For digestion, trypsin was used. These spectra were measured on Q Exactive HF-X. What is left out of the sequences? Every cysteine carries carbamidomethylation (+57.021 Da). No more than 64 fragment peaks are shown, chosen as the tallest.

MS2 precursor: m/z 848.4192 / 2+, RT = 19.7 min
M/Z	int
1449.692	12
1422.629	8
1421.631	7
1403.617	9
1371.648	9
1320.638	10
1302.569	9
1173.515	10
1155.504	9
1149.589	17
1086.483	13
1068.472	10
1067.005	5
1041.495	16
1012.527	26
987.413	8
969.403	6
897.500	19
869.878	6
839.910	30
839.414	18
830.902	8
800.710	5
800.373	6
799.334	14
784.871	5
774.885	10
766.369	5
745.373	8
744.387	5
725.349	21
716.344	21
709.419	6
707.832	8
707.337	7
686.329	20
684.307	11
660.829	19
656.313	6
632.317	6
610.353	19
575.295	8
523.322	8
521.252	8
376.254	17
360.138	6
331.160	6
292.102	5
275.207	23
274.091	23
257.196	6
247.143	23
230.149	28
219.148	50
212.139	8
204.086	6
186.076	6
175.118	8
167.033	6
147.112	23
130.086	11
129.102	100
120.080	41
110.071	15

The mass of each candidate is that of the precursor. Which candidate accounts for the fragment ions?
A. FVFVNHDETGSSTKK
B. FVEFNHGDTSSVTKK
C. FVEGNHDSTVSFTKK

FVEGNHDSTVSFTKK, listed as C. b and y ions matched: 9 for A, 10 for B and 23 for C.

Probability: 99%
Assigned peaks: 129.102 (y1-18), 219.148 (a2), 120.080 (immonium F), 839.910 (parent-17^2+), 230.149 (internal-TK), 1012.527 (y9), 275.207 (y2), 247.143 (b2), 147.112 (y1), 716.344 (y13-18^2+), 725.349 (y13^2+), 660.829 (y12^2+), 610.353 (y5), 897.500 (y8), 839.414 (parent-18^2+), 1149.589 (y10), 376.254 (y3), 110.071 (immonium H), 799.334 (b7), 1086.483 (b10), 1449.692 (y13), 130.086 (y1-17), 684.307 (b6), 1173.515 (b11), 1320.638 (y12), 1068.472 (b10-18), 774.885 (y14^2+), 1155.504 (b11-18), 1403.617 (b13-18), 1302.569 (b12-18), 523.322 (y4), 575.295 (y10^2+), 212.139 (internal-TK-18), 1422.629 (b13 M+1), 987.413 (b9), 1421.631 (b13), 257.196 (y2-18), 969.403 (b9-18), 656.313 (a6), 709.419 (y6), 632.317 (y11^2+)